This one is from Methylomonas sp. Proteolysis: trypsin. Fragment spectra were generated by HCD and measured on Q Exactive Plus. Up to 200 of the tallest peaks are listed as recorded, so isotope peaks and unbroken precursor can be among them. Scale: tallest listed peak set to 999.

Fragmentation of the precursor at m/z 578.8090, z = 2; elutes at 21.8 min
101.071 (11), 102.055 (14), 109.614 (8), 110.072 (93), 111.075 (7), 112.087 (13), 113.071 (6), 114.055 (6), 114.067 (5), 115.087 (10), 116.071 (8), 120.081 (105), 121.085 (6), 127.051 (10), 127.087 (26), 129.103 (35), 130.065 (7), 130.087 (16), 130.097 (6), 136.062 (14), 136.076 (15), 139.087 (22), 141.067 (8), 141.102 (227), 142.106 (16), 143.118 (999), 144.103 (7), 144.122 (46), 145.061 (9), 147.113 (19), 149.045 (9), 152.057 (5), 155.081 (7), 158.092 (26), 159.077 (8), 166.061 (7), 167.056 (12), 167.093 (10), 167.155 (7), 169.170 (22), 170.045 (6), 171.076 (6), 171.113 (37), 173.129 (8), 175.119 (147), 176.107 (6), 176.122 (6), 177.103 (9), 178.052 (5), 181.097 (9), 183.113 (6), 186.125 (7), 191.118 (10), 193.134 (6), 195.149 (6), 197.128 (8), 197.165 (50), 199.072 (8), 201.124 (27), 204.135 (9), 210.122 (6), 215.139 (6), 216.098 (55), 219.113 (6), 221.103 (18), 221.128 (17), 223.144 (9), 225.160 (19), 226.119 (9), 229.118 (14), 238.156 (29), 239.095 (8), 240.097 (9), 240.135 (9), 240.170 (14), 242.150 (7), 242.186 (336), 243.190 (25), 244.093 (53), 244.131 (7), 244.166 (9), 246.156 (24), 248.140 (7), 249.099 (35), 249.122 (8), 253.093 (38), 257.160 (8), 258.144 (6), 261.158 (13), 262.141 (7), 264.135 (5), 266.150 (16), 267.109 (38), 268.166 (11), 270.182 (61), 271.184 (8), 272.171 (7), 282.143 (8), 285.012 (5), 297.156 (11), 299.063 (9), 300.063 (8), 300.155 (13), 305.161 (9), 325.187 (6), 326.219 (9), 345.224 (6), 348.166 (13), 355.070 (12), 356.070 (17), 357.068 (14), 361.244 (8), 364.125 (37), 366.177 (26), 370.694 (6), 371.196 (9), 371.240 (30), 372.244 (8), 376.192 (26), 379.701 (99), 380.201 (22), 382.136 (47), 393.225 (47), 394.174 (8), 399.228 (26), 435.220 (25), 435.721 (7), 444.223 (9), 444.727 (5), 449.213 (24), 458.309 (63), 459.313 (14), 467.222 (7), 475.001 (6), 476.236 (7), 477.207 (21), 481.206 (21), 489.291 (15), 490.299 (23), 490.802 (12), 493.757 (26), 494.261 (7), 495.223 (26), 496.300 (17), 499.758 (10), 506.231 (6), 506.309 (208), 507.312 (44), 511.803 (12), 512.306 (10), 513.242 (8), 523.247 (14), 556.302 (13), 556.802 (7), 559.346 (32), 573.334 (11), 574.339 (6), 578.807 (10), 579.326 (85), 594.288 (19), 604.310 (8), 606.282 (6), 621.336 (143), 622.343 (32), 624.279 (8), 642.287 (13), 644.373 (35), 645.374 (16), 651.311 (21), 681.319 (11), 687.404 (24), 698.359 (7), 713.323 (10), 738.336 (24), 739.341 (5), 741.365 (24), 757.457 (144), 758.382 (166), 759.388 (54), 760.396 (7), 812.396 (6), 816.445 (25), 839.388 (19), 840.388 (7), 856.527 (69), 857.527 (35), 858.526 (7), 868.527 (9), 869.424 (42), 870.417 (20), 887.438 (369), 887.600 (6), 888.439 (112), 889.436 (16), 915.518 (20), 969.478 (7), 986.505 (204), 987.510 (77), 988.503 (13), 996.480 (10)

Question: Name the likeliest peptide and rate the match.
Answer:
* [Carbamidomethyl]-IVEHDIFAR (confidence 0.90)

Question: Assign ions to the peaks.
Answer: 143.118: a1; 887.438: y7; 242.186: a2; 506.309: y4; 986.505: y8; 175.119: y1; 621.336: y5; 888.439: y7 M+1; 120.081: immonium F; 379.701: y6^2; 110.072: immonium H; 987.510: y8 M+1; 270.182: b2; 382.136: internal EHD; 393.225: y3; 144.122: a1 M+1; 507.312: y4 M+1; 869.424: y7-18; 267.109: internal EH; 253.093: internal HD; 171.113: b1; 364.125: internal EHD-18; 249.099: internal EH-18; 622.343: y5 M+1; 201.124: internal VE-28; 495.223: internal EHDI; 493.757: y8^2; 399.228: b3; 158.092: y1-17; 366.177: internal VEH; 243.190: a2 M+1; 435.220: y7-18^2; 246.156: y2; 741.365: y6-17; 380.201: y6^2 M+1; 651.311: b5; 481.206: internal VEHD; 870.417: y7-17; 889.436: y7 M+2; 229.118: internal VE; 102.055: immonium E; 348.166: internal VEH-18; 261.158: internal IF; 112.087: immonium R-17; 191.118: internal FA-28; 578.807: parent^2; 444.223: y7^2; 271.184: b2 M+1; 604.310: y5-17; 513.242: internal HDIF; 494.261: y8^2 M+1; 435.721: y7-18^2 M+1; 111.075: immonium H M+1; 969.478: y8-17; 219.113: internal FA; 176.122: y1 M+1; 121.085: immonium F M+1; 370.694: y6-18^2; 444.727: y7^2 M+1

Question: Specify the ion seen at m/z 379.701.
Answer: m/z 379.701 is identified as y6^2, representing the last 6 residues (HDIFAR), charge 2+.